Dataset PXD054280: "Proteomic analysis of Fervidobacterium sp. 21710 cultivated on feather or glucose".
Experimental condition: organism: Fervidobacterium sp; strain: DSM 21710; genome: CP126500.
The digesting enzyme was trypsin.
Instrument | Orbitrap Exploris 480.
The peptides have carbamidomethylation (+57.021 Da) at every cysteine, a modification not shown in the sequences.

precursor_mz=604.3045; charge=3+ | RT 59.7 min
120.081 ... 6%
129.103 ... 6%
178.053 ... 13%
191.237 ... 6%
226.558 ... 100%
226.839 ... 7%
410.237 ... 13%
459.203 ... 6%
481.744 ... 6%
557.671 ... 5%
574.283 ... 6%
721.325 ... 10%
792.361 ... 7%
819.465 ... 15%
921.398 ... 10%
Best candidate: DRSASFGAEAPLYEAVK
Assignment confidence: 90%
Modified residues: none
Share of listed intensity explained: 34%
Bonds covered: 4 of 16
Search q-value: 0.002
Observed mass: 1809.892 Da
Stretches of unproven order: D1-G7, P11-K17
Peaks accounted for: imm F at 120.081; y1-H2O at 129.103; y7(2+) at 410.237; PLYEA internal at 574.283; b7 at 721.325; b8 at 792.361; y7 at 819.465; b9 at 921.398